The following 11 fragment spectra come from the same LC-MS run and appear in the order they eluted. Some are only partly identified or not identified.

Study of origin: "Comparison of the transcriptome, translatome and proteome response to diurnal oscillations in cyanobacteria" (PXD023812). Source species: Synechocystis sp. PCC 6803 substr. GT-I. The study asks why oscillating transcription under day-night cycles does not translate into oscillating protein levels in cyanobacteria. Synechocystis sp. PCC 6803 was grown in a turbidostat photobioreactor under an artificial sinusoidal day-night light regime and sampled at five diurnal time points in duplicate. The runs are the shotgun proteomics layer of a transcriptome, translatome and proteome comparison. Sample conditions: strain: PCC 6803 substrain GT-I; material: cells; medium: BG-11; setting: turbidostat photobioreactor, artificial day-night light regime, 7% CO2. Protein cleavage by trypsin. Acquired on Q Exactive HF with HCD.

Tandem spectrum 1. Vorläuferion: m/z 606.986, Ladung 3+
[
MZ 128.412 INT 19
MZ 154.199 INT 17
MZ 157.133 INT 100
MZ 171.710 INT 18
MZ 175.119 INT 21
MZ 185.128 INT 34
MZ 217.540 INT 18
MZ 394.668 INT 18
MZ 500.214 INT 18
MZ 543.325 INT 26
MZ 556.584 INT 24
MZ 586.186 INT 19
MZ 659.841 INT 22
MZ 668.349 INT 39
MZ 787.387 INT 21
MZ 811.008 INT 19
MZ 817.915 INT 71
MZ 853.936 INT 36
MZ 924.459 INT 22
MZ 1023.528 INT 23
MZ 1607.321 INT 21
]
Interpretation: LAGNQQAIVHDQ[Deamidated]PGITR [0.85]
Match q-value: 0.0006
Peak assignments: 157.133 a2, 175.119 y1, 185.128 b2, 543.325 y5, 659.841 y12-NH3²⁺, 668.349 y12²⁺, 787.387 y7, 817.915 y15²⁺, 924.459 y8, 1023.528 y9

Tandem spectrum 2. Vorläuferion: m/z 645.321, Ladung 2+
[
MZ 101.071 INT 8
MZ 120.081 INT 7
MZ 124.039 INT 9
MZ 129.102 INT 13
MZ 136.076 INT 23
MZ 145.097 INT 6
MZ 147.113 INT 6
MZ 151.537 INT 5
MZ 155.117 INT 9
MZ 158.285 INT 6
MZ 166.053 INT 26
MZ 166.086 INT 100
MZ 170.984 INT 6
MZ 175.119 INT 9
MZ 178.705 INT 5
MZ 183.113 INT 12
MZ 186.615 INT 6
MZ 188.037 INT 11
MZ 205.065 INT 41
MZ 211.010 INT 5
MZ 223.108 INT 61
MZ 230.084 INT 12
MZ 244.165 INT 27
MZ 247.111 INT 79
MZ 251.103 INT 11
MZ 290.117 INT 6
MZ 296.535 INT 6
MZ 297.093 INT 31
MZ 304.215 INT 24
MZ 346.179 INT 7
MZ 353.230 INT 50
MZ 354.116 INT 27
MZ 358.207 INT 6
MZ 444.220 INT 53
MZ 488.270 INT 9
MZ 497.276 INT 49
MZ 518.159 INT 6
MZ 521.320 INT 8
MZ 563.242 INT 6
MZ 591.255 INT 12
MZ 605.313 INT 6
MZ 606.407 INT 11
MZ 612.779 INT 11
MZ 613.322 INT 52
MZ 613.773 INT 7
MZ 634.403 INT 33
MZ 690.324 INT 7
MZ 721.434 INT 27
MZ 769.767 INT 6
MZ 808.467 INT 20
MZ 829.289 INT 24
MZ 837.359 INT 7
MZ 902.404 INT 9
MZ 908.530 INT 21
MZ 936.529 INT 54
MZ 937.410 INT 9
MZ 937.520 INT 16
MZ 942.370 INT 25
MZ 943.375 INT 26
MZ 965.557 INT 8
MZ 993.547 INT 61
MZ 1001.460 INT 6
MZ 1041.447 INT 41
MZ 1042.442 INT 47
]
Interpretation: RPVPALSSQGMM[Oxidation] [0.95]
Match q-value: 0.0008
Peak assignments: 101.071 Imm-Q, 166.053 y1, 290.117 y3-CH4SO, 297.093 y2, 353.230 b3, 354.116 y3, 488.270 b10-H2O²⁺, 497.276 b10²⁺, 521.320 b5, 606.407 a6, 613.322 parent-CH4SO²⁺, 634.403 b6, 721.434 b7, 808.467 b8, 908.530 a9, 936.529 b9, 937.410 y9, 965.557 a10, 993.547 b10

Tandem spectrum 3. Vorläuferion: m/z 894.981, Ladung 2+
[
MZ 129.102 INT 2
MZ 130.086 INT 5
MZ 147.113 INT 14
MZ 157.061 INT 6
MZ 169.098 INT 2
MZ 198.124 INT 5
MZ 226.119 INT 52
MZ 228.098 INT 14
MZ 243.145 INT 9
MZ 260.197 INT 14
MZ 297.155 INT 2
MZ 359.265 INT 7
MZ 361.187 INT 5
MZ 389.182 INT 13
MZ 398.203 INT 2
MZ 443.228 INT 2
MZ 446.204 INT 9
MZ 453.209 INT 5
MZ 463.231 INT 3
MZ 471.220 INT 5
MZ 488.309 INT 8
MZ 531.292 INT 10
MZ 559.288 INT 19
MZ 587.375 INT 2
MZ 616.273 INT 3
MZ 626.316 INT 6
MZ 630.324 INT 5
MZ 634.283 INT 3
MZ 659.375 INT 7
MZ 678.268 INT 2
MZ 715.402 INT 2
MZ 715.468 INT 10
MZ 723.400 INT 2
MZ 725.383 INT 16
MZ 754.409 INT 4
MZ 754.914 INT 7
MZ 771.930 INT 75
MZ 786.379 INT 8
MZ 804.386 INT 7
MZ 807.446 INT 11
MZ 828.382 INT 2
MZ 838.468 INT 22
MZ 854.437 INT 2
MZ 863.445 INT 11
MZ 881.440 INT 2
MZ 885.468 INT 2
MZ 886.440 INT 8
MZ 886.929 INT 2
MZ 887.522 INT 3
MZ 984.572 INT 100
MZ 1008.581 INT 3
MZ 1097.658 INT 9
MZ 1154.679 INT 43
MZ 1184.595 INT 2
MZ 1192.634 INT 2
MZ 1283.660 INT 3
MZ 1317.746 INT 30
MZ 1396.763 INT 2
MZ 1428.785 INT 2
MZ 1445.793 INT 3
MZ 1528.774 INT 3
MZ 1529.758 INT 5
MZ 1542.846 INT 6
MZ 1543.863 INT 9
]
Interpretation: SSAPQYGLPGDKVEVIK via the M+1 peak [0.99]
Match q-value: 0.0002
Peak assignments: 129.102 y1-H2O, 130.086 y1-NH3, 147.113 y1, 157.061 b2-H2O, 169.098 internal-AP, 198.124 internal-PQ-CO, 226.119 internal-PQ, 228.098 b3-H2O, 260.197 y2, 297.155 internal-APQ, 359.265 y3, 389.182 internal-PQY, 398.203 internal-PGDK, 443.228 a5, 446.204 internal-PQYG, 453.209 b5-H2O, 471.220 b5, 488.309 y4, 559.288 internal-PQYGL, 587.375 y5, 616.273 b6-H2O, 626.316 internal-PGDKVE, 634.283 b6, 659.375 y12²⁺, 715.468 y6, 723.400 y13²⁺, 771.930 y14²⁺, 786.379 b8-H2O, 804.386 b8, 807.446 y15²⁺, 885.468 parent-H2O²⁺, 887.522 y8, 984.572 y9, 1097.658 y10, 1154.679 y11, 1317.746 y12, 1428.785 y13-NH3, 1445.793 y13, 1528.774 b15, 1542.846 y14, 1543.863 y14 iso1

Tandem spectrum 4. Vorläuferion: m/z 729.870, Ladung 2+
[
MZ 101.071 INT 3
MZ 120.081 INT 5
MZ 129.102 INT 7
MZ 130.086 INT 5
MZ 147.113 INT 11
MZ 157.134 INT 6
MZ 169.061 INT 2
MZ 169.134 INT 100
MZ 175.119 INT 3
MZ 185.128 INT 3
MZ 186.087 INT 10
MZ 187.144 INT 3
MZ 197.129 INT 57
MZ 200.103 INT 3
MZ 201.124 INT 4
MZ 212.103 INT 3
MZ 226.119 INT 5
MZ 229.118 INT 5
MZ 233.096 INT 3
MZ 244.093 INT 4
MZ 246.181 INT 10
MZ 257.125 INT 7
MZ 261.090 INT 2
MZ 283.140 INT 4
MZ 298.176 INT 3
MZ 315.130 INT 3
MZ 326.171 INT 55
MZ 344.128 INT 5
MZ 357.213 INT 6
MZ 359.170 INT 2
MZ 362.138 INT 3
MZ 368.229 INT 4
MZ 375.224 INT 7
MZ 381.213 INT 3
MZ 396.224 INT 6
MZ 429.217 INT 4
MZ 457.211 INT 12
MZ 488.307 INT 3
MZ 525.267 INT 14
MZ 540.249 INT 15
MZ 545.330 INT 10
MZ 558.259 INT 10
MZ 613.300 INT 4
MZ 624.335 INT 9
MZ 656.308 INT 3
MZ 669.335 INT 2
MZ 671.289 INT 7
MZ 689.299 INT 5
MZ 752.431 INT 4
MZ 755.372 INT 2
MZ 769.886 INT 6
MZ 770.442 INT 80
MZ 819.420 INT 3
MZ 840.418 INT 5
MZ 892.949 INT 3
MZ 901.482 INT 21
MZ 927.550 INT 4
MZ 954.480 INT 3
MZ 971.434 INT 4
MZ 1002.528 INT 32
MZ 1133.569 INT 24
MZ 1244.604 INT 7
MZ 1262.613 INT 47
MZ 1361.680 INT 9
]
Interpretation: PVEMTMPQGIEVK [0.99]
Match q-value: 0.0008
Peak assignments: 101.071 Imm-Q, 129.102 y1-H2O, 130.086 y1-NH3, 147.113 y1, 169.134 a2, 186.087 internal-QG, 197.129 b2, 201.124 internal-VE-CO, 226.119 internal-PQ, 229.118 internal-VE, 233.096 internal-MT, 246.181 y2, 261.090 internal-EM, 283.140 internal-PQG, 298.176 a3, 326.171 b3, 344.128 internal-EMT-H2O, 357.213 y3-H2O, 362.138 internal-EMT, 375.224 y3, 396.224 internal-PQGI, 429.217 a4, 457.211 b4, 488.307 y4, 525.267 internal-PQGIE, 540.249 b5-H2O, 545.330 y5, 558.259 b5, 624.335 internal-PQGIEV, 671.289 b6-H2O, 689.299 b6, 752.431 y7-H2O, 770.442 y7, 901.482 y8, 971.434 b9, 1002.528 y9, 1133.569 y10, 1244.604 y11-H2O, 1262.613 y11, 1361.680 y12

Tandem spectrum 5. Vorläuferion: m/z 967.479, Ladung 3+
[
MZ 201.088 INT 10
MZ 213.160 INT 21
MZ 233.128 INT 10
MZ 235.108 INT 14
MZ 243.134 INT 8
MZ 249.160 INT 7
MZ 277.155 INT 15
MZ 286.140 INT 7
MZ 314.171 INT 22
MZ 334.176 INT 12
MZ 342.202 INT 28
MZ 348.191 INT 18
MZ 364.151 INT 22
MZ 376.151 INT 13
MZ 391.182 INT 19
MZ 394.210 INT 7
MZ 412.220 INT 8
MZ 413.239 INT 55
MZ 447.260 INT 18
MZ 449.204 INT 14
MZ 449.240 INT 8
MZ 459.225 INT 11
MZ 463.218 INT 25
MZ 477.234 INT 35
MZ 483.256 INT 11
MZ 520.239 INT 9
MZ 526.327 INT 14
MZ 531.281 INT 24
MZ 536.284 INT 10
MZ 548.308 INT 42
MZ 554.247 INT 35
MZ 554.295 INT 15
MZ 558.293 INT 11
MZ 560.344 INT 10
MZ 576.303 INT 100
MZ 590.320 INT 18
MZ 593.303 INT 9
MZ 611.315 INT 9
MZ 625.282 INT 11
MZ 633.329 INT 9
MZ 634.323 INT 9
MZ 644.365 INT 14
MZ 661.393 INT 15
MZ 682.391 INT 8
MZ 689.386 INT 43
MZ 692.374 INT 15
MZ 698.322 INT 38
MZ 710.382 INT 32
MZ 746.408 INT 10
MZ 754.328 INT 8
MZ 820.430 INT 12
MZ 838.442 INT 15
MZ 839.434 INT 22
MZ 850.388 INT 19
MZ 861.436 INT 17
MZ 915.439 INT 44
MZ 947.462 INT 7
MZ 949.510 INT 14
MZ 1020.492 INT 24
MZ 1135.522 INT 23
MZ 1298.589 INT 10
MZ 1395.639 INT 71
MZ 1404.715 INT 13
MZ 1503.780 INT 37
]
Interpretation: AEQDLLASHPAITGVPYN[Deamidated]GLSEQTTER via the M+2 peak [0.55]
Peak assignments: 201.088 b2, 286.140 internal-N[Deamidated]GL, 342.202 internal-DLL, 376.151 internal-PYN[Deamidated], 413.239 internal-DLLA, 449.204 internal-YN[Deamidated]GL, 634.323 y5, 698.322 y12²⁺, 850.388 y7, 947.462 b9-H2O, 1020.492 y9, 1135.522 y10, 1298.589 y11, 1395.639 y12, 1404.715 b14, 1503.780 b15

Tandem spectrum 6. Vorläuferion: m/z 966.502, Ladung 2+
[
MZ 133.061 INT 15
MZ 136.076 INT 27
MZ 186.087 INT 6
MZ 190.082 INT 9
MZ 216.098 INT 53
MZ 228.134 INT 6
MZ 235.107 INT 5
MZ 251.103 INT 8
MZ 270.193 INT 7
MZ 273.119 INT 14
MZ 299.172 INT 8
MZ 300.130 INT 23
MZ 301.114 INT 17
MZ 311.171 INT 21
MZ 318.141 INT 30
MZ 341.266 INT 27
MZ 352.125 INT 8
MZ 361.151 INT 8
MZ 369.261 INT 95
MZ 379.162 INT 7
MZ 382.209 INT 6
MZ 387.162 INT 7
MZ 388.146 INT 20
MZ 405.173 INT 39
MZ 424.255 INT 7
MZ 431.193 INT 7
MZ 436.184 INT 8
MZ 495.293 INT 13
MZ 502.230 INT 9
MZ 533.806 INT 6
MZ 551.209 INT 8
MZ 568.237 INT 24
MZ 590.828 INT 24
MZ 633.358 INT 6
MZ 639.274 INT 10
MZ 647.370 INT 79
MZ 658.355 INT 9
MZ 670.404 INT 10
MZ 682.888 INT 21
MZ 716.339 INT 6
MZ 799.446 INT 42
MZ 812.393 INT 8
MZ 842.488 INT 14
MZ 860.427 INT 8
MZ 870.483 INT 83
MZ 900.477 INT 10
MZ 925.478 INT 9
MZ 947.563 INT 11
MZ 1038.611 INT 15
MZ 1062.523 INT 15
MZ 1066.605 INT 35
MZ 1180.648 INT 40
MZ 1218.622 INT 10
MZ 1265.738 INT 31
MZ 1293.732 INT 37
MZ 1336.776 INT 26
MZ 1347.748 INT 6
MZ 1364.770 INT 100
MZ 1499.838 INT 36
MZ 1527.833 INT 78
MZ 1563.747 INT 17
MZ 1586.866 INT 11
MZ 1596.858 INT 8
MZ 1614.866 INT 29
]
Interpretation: RLVPGFEAPVNLAYSQGN [0.99]
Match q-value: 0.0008
Peak assignments: 133.061 y1, 136.076 Imm-Y, 186.087 internal-QG, 190.082 y2, 216.098 internal-SQ, 228.134 internal-NL, 235.107 internal-AY, 251.103 internal-YS, 270.193 b2, 273.119 internal-SQG, 299.172 internal-NLA, 300.130 y3-H2O, 301.114 y3-NH3, 311.171 internal-PVN, 318.141 y3, 341.266 a3, 361.151 internal-YSQ-H2O, 369.261 b3, 379.162 internal-YSQ, 382.209 internal-APVN, 387.162 y4-H2O, 388.146 y4-NH3, 405.173 y4, 424.255 internal-PVNL, 431.193 internal-PGFE, 436.184 internal-YSQG, 495.293 internal-PVNLA, 502.230 internal-PGFEA, 533.806 b10²⁺, 551.209 y5-NH3, 568.237 y5, 590.828 b11²⁺, 639.274 y6, 647.370 b12²⁺, 658.355 internal-PVNLAY, 670.404 b6, 682.888 b13²⁺, 799.446 b7, 842.488 a8, 870.483 b8, 900.477 b17²⁺, 1038.611 a10, 1062.523 y10, 1066.605 b10, 1180.648 b11, 1265.738 a12, 1293.732 b12, 1336.776 a13, 1347.748 b13-NH3, 1364.770 b13, 1499.838 a14, 1527.833 b14, 1563.747 y15, 1586.866 a15, 1596.858 b15-H2O, 1614.866 b15

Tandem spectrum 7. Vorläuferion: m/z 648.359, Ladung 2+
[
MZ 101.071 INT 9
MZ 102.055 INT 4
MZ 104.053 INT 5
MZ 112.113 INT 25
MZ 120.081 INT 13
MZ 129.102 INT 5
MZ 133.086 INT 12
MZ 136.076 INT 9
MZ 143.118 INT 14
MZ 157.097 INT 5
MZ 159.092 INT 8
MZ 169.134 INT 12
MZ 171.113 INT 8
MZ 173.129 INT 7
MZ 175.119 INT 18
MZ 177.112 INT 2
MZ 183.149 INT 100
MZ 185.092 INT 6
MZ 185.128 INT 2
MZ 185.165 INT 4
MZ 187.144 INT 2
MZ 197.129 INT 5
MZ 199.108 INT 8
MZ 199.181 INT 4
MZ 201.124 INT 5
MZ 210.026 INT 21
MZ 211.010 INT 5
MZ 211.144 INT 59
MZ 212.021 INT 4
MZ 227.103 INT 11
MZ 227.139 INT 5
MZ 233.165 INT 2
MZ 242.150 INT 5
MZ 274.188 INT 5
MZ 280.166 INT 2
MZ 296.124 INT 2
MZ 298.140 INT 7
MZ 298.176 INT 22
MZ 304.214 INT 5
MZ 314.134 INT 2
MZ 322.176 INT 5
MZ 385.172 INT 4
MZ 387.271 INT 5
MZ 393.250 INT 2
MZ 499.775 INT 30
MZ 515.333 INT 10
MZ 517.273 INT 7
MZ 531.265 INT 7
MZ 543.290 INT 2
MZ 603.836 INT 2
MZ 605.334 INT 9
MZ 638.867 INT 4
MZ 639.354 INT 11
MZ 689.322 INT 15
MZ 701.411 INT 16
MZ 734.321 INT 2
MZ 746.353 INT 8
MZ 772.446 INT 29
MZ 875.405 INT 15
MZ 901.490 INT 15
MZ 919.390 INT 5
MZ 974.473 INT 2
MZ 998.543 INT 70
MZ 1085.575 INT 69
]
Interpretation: [Delta:H(2)C(2)]-ALSPEAWQLVR [0.65]
Peak assignments: 101.071 Imm-Q, 102.055 Imm-E, 157.097 internal-SP-CO, 159.092 Imm-W, 173.129 internal-LS-CO, 175.119 y1, 183.149 a2, 185.092 internal-SP, 199.108 internal-PE-CO, 201.124 internal-LS, 211.144 b2, 227.103 internal-PE, 242.150 internal-QL, 274.188 y2, 280.166 b3-H2O, 296.124 internal-SPE-H2O, 298.140 internal-PEA, 298.176 b3, 314.134 internal-SPE, 385.172 internal-SPEA, 387.271 y3, 499.775 y8²⁺, 515.333 y4, 543.290 y9²⁺, 639.354 parent-H2O²⁺, 701.411 y5, 772.446 y6, 901.490 y7, 998.543 y8, 1085.575 y9

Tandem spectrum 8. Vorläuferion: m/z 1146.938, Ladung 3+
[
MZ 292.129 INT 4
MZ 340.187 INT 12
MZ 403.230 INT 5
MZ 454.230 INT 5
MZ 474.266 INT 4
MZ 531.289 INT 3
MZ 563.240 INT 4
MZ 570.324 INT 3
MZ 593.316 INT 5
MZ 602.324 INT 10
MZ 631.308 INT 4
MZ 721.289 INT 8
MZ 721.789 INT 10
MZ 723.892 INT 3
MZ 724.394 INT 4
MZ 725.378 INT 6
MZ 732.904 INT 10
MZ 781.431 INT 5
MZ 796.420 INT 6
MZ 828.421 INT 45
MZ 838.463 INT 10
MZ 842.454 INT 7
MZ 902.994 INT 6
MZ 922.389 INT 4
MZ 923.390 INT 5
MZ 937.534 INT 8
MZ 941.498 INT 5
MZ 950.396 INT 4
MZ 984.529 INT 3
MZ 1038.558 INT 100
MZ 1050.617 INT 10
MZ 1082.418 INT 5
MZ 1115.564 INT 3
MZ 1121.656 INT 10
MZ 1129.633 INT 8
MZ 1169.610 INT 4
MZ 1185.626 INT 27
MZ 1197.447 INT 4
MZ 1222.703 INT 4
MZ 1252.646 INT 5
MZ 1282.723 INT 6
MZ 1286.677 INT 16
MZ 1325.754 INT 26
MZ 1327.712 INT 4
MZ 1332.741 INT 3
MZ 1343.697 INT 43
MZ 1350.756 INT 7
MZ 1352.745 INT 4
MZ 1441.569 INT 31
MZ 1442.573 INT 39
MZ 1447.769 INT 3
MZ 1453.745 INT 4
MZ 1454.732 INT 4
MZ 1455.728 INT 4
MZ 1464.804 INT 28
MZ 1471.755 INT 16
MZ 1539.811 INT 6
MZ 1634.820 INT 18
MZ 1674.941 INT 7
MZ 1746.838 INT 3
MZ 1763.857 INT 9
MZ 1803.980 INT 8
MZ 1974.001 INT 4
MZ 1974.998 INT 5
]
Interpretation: LVPHPFFVIATQNPIEYQGTFPLPEAQLDR via the M+1 peak [0.99]
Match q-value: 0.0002
Peak assignments: 292.129 internal-YQ, 340.187 internal-PIE, 403.230 y3, 454.230 internal-NPIE, 531.289 y4, 593.316 y10²⁺, 602.324 y5, 631.308 internal-PIEYQ, 723.892 b13-H2O²⁺, 724.394 b13-NH3²⁺, 725.378 internal-PHPFFV, 732.904 b13²⁺, 781.431 b14²⁺, 828.421 y7, 838.463 b7, 937.534 b8, 941.498 y8, 1038.558 y9, 1050.617 b9, 1121.656 b10, 1185.626 y10, 1222.703 b11, 1286.677 y11, 1332.741 b12-H2O, 1343.697 y12, 1350.756 b12, 1447.769 b13-NH3, 1453.745 y13-H2O, 1454.732 y13-NH3, 1455.728 y13-NH3 iso1, 1464.804 b13, 1471.755 y13, 1634.820 y14, 1674.941 b15, 1746.838 y15-NH3, 1763.857 y15, 1803.980 b16, 1974.001 y17, 1974.998 y17 iso1

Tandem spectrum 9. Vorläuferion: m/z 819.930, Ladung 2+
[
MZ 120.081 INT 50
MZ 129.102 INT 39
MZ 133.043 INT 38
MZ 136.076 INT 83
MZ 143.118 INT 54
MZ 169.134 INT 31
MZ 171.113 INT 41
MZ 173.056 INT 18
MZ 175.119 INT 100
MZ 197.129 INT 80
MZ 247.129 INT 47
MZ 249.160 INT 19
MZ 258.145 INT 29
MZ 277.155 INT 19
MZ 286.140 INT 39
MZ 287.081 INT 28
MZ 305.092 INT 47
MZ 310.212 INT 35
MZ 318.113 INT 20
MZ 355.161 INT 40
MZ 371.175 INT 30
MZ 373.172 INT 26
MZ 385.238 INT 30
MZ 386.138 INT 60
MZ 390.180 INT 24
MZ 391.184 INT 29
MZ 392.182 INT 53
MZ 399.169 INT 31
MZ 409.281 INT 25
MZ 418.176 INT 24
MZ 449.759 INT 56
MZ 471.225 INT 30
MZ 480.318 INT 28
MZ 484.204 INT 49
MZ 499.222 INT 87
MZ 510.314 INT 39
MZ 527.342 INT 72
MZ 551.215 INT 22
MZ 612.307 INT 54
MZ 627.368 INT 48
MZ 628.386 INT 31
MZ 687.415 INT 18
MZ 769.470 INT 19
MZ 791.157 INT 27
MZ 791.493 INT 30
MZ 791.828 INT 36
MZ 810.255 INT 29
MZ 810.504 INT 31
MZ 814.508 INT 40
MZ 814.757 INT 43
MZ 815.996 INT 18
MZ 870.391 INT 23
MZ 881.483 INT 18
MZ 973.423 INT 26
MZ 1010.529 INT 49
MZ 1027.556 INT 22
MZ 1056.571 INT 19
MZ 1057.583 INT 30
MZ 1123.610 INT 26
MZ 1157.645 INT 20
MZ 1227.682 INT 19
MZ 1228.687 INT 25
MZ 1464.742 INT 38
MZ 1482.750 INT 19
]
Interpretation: C[Pyro-carbamidomethyl]LEIIEELEPVRR [0.70]
Peak assignments: 175.119 y1, 385.238 y6²⁺, 386.138 b3, 449.759 y7²⁺, 471.225 a4, 499.222 b4, 510.314 y4-NH3, 527.342 y4, 612.307 b5, 627.368 y10²⁺, 769.470 y6, 870.391 b7, 881.483 y7-NH3, 1010.529 y8-NH3, 1027.556 y8, 1123.610 y9-NH3, 1464.742 b12

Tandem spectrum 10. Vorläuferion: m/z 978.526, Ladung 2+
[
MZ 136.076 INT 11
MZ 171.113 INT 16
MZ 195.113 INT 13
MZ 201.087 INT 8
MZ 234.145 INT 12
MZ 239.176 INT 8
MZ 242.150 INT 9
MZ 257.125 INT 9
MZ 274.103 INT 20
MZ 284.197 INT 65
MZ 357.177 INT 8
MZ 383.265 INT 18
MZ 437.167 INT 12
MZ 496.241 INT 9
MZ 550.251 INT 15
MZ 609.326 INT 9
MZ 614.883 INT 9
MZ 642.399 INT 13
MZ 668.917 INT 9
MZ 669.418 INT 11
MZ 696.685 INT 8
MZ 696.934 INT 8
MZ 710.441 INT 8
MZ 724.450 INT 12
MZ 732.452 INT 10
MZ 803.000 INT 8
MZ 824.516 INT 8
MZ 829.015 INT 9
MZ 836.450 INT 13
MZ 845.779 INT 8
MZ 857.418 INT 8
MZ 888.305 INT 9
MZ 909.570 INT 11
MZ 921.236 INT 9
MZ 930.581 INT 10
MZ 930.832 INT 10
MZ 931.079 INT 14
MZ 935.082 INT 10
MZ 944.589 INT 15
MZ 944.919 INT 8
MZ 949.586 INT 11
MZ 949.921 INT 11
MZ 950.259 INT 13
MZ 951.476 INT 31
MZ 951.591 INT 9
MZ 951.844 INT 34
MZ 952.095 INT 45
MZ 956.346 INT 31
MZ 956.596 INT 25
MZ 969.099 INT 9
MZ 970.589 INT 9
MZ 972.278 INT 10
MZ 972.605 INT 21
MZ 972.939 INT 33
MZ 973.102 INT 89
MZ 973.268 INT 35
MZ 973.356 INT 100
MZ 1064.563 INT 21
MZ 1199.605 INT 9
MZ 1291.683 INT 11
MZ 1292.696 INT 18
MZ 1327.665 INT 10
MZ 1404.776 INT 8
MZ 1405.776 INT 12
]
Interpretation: SGEYLLNLIN[Deamidated]NILDFSK via the M+2 peak [0.80]
Peak assignments: 136.076 Imm-Y, 234.145 y2, 274.103 b3, 437.167 b4, 496.241 y4, 550.251 b5, 609.326 y5, 836.450 y7, 951.476 y8, 1064.563 y9, 1291.683 y11, 1292.696 y11 iso1, 1404.776 y12, 1405.776 y12 iso1

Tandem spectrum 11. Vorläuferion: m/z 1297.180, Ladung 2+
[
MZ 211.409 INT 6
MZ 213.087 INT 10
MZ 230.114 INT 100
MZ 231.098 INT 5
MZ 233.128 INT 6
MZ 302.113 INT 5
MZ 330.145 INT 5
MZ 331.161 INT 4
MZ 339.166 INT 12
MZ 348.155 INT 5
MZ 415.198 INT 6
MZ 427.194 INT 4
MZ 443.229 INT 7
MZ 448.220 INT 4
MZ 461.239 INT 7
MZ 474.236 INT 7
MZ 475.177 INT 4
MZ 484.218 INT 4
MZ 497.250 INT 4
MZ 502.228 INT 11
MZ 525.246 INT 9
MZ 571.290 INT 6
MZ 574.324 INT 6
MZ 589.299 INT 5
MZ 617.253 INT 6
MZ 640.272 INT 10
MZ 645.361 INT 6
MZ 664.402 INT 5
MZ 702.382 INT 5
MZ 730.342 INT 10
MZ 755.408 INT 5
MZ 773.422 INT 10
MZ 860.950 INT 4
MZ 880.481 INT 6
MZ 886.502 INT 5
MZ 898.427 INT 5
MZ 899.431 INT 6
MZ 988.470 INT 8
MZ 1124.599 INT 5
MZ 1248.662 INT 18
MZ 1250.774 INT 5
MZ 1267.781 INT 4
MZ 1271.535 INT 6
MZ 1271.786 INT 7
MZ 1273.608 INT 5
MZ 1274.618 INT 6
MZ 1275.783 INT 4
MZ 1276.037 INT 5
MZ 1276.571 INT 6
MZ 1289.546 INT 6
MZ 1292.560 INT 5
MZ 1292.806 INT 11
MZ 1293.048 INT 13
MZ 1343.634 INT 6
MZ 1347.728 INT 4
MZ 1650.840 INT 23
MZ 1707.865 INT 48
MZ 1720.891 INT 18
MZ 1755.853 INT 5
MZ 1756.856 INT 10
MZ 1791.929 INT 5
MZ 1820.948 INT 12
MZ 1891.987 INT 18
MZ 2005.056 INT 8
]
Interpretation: GAPYSIIALGPQTAEMITDLGAIYK [0.90]
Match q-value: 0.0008
Peak assignments: 330.145 internal-PYS-H2O, 348.155 internal-PYS, 461.239 internal-PYSI, 571.290 b6-H2O, 574.324 internal-PYSII, 589.299 b6, 645.361 internal-PYSIIA, 664.402 y6, 702.382 b7, 755.408 b8-H2O, 773.422 b8, 880.481 y8, 886.502 b9, 1124.599 y10, 1650.840 y15, 1707.865 y16, 1820.948 y17, 1891.987 y18, 2005.056 y19